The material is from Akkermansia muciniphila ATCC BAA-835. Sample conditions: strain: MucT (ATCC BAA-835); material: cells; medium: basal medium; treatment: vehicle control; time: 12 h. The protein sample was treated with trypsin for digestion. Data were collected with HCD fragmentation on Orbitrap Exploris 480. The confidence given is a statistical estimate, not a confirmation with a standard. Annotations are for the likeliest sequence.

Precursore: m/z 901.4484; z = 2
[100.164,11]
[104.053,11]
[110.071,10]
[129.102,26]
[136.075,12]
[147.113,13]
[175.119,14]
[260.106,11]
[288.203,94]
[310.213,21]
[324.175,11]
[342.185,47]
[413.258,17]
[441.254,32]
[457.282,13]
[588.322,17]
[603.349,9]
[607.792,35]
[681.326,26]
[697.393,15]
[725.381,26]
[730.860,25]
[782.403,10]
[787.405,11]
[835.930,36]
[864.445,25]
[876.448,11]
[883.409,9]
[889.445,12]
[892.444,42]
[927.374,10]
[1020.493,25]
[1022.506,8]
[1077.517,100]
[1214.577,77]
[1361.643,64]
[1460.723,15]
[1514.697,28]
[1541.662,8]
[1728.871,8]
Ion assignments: 175.119 -> y(1) +R | 288.203 -> y(2) +I | 603.349 -> y(5) +LSD | 876.448 -> y(8) +GSE | 1020.493 -> y(10) +GS | 1077.517 -> y(11) +G | 1214.577 -> y(12) +H | 607.792 -> y(12)++ | 1361.643 -> y(13) +F | 681.326 -> y(13)++ | 1460.723 -> y(14) +V | 730.860 -> y(14)++ | 787.405 -> y(15)++ +L | 835.930 -> y(16)++ +P | 342.185 -> b(3) +MPL | 441.254 -> b(4) +V | 588.322 -> b(5) +F | 725.381 -> b(6) +H | 782.403 -> b(7) +G | 1514.697 -> b(15) | 324.175 -> b(3)-H2O | 413.258 -> a(4) | 892.444 -> prec-H2O++ | 310.213 -> int. PLV | 457.282 -> int. PLVF | 104.053 -> imm(M) | 110.071 -> imm(H)
Likeliest peptide: MPLVFHGGSGSELSDIR (very high)
Modifications: none | Precursor mass error: -0.3 ppm | Share of listed intensity explained: 83% | Bond coverage: 11 of 16 | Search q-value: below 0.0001 | Observed mass: 1800.882 Da